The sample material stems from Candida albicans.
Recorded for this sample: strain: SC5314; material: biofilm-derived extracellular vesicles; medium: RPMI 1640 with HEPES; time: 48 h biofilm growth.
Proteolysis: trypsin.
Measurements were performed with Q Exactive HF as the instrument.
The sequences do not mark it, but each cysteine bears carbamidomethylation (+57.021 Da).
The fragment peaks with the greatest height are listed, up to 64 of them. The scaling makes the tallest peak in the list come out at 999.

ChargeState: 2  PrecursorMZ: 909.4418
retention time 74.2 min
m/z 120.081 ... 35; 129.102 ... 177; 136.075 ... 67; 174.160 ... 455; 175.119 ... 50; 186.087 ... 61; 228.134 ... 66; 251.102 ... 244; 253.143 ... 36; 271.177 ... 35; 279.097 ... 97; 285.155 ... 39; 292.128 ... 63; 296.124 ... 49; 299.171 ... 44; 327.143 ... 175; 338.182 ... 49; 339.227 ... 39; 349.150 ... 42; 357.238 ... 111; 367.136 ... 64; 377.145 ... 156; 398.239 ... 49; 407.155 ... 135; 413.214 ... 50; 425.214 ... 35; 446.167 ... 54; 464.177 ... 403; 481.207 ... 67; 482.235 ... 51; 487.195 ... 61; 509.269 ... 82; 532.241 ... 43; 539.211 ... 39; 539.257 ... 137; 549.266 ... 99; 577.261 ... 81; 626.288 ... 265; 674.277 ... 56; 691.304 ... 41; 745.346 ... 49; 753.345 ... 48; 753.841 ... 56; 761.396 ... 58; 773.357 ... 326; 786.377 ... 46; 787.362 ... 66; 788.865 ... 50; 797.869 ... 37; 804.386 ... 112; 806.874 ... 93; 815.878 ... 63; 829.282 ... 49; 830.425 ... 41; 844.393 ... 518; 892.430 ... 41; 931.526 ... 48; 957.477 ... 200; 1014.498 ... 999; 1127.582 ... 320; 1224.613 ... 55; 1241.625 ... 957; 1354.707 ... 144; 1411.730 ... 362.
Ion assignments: F immonium at 120.081; Y immonium at 136.075; y1 at 175.119; QG internal at 186.087; IN internal at 228.134; a2 at 251.102; b2 at 279.097; GIN internal at 285.155; YQ internal at 292.128; QGI internal at 299.171; y2 at 338.182; YQG internal at 349.150; GINL internal at 398.239; b3 at 407.155; QGIN internal at 413.214; y3 at 425.214; b4-H2O at 446.167; b4 at 464.177; y4 at 482.235; y5 at 539.257; a5 at 549.266; b5 at 577.261; y6 at 626.288; b6-NH3 at 674.277; b6 at 691.304; y15-H2O^2 at 761.396; y7 at 773.357; b7-H2O at 786.377; b7-NH3 at 787.362; b7 at 804.386; y8 at 844.393; y9 at 957.477; y10 at 1014.498; y11 at 1127.582; y12 at 1241.625; y13 at 1354.707; y14 at 1411.730
Putative peptide: DYQGINLGLAFSGGSYR
Assignment confidence: almost certain
Mods: none | Calculated mass: 1816.8744 Da | Precursor mass error: -2.9 ppm | Bond coverage: 15 of 16 | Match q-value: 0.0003 | Protein match: Lysophospholipase (PLB4.5, A0A1D8PGF0) | Protein's organism: Candida albicans | Neutral mass: 1816.869 Da